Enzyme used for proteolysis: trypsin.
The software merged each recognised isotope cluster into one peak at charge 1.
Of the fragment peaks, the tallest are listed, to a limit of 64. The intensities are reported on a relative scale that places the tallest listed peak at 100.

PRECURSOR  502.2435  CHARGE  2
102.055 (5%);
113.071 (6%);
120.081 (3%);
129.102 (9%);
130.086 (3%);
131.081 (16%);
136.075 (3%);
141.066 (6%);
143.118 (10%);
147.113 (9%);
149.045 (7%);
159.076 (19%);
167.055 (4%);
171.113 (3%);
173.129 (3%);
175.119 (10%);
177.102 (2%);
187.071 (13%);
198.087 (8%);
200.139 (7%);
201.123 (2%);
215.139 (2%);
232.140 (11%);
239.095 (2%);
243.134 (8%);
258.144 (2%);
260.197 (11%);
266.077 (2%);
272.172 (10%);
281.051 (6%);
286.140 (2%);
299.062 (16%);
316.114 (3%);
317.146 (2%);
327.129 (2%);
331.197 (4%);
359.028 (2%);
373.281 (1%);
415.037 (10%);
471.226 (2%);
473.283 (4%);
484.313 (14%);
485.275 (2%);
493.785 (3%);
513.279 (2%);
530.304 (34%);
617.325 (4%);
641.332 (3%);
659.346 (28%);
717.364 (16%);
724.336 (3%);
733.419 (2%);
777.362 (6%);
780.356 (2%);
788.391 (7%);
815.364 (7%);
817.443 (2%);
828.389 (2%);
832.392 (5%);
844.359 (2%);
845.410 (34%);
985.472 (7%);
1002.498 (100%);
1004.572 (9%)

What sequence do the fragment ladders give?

Charge 2+ and m/z 502.2435 put the neutral mass of the precursor at 1002.472 Da.

y series, read from the C-terminus, starting from water plus a proton (19.018):
y1 175.119: +156.101 = R
y2 232.140: +57.021 = G
y4 473.283: +241.143 = a gap that fits L/I + Q (order open)
y5 530.304: +57.021 = G
y6 659.346: +129.042 = E
y7 788.391: +129.045 = E
y8 845.410: +57.019 = G
Remaining mass between the last y ion and MH+: 158.07 = a gap that fits A + S, or G + T (order open)

What the steps support is <gap 158.07>GEEG<gap 241.143>GR; they leave the rest open.

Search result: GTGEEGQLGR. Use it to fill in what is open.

GT weighs 158.069, for the gap of 158.07.
QL weighs 241.143, for the gap of 241.143.
Calculated mass 1002.473 Da; observed 1002.472 Da.

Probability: 99%
Fragment annotation: 102.055 imm. E, 131.081 a2, 141.066 b2-18, 159.076 b2, 175.119 y1, 198.087 b3-18, 232.140 y2, 316.114 internal GEE, 327.129 b4-18, 473.283 y4, 513.279 y5-17, 530.304 y5, 641.332 y6-18, 659.346 y6, 788.391 y7, 828.389 y8-17, 845.410 y8